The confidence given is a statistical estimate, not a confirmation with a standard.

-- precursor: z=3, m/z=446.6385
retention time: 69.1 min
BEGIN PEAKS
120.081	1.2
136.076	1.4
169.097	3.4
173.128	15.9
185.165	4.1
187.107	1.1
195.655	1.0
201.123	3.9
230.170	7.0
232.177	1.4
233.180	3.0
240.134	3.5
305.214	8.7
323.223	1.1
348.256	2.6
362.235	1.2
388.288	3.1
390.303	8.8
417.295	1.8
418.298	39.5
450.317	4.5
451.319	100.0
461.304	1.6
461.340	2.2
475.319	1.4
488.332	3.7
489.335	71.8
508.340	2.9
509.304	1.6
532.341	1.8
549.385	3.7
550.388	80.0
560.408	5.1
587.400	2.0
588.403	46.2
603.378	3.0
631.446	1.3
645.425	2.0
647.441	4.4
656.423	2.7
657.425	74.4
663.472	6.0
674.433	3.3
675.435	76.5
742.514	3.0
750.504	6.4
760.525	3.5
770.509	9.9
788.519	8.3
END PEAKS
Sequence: [TMTpro]-IAVSLVK[TMTpro] (65%); or [TMTpro]-IAVSIVK[TMTpro] (30%); or [TMTpro]-LAVSLVK[TMTpro] (5%)
Neutral mass: 1336.894 Da
Peak identities for the first candidate: 169.097 int(VS-H2O), 173.128 int(SL-CO), 187.107 int(VS), 201.123 int(SL), 305.214 tag ion, 390.303 a1, 418.298 b1, 451.319 y1, 461.340 a2, 489.335 b2, 550.388 y2, 560.408 a3, 588.403 b3, 647.441 a4, 657.425 b4-H2O, 663.472 y3, 675.435 b4, 750.504 y4, 760.525 a5, 770.509 b5-H2O, 788.519 b5

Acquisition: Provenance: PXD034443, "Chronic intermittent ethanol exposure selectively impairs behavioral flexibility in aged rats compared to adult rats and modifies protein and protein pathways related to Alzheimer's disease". Organism: Rattus norvegicus. Experimental condition: material: hippocampus; time: young adult (8 weeks old at start); tmt mix: ethanol gavage and water gavage rats; fraction: 20. The digest was prepared with trypsin. These spectra were measured on Q Exactive HF.